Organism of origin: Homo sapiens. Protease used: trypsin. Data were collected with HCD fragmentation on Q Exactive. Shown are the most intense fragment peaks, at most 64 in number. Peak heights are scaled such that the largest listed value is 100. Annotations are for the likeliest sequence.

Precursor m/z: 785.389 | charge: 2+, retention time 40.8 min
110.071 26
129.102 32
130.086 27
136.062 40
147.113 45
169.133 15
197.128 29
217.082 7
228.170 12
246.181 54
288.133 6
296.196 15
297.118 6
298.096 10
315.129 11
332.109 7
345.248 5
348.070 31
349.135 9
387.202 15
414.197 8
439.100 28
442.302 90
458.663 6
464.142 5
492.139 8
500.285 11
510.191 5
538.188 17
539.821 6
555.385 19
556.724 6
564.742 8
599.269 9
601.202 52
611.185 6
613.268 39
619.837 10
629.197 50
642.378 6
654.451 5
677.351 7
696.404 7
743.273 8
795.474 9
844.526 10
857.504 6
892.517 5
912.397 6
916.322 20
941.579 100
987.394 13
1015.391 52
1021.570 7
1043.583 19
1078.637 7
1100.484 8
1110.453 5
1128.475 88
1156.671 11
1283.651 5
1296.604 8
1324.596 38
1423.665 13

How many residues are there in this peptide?
The peptide has 13 residues.

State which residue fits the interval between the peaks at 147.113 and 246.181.
The distance between the peaks is 99.068, which fits the residue mass of valine (V), 99.068.

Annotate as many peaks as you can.
* 147.113 = y_1 +K
* 246.181 = y_2 +V
* 345.248 = y_3 +V
* 442.302 = y_4 +P
* 555.385 = y_5 +L
* 654.451 = y_6 +V
* 844.526 = y_7 +W[Trp->Kynurenin]
* 941.579 = y_8 +P
* 1078.637 = y_9 +H
* 539.821 = y_9++
* 619.837 = y_10++ +C[Carbamidomethyl]
* 677.351 = y_11++ +D
* 217.082 = b_2 +TD
* 332.109 = b_3 +D
* 492.139 = b_4 +C[Carbamidomethyl]
* 629.197 = b_5 +H
* 916.322 = b_7 +PW[Trp->Kynurenin]
* 458.663 = b_7++
* 1015.391 = b_8 +V
* 1128.475 = b_9 +L
* 564.742 = b_9++
* 613.268 = b_10++ +P
* 1324.596 = b_11 +V
* 1423.665 = b_12 +V
* 129.102 = y_1-H2O
* 130.086 = y_1-NH3
* 228.170 = y_2-H2O
* 611.185 = b_5-H2O
* 464.142 = a_4
* 601.202 = a_5
* 987.394 = a_8
* 1100.484 = a_9
* 1296.604 = a_11
* 169.133 = PV-CO internal
* 197.128 = PV internal
* 288.133 = PW[Trp->Kynurenin] internal
* 296.196 = PVV internal
* 298.096 = C[Carbamidomethyl]H internal
* 387.202 = PW[Trp->Kynurenin]V internal
* 500.285 = PW[Trp->Kynurenin]VL internal
* 696.404 = PW[Trp->Kynurenin]VLPV internal
* 110.071 = Imm-H

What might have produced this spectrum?
TDDC[Carbamidomethyl]HPW[Trp->Kynurenin]VLPVVK
How sure: 0.90

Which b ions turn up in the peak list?
b2, b3, b4, b5, b7, b8, b9, b10, b11 and b12.